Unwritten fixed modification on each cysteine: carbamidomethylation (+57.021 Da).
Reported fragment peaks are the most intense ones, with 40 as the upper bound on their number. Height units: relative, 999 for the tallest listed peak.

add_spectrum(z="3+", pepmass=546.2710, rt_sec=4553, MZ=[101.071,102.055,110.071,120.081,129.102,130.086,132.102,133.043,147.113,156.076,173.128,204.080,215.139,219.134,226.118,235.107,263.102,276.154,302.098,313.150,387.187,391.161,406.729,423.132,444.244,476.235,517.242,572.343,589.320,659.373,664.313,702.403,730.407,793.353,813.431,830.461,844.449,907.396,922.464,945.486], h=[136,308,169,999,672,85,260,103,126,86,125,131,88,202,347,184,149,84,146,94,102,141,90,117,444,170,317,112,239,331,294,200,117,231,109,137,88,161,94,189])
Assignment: KICDFENASKPQSI, probability 0.99
Mods: only the fixed ones
Molecular formula: C70H113N19O24S
Theoretical neutral mass: 1635.7927 Da
Error: -0.9 ppm
From protein: Peroxisomal multifunctional enzyme type 2 (HSD17B4, P51659)
Location: 275-288
Peptide ends: one end was not made by the enzyme
Order not shown by the fragments: K1-D4, P11-Q12
Annotated peaks: 101.07 Q immonium | 102.06 E immonium | 120.08 F immonium | 132.10 y(1) | 133.04 C(cam) immonium | 219.13 y(2) | 226.12 internal PQ | 235.11 internal DF-28 | 263.10 internal DF | 313.15 internal PQS | 391.16 internal FEN | 423.13 internal CDF | 444.24 y(4) | 517.24 b(4) | 572.34 y(5) | 659.37 y(6) | 664.31 b(5) | 730.41 y(7) | 793.35 b(6) | 844.45 y(8) | 907.40 b(7)

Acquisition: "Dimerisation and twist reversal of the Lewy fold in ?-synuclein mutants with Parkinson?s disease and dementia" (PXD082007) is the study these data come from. The sample originates from Homo sapiens. Conditions of this sample: material: brain; extract: sarkosyl-insoluble fraction; method: label-free LC-MS/MS, Q Exactive Plus. The enzyme used for digestion was trypsin. Dissociation method: HCD.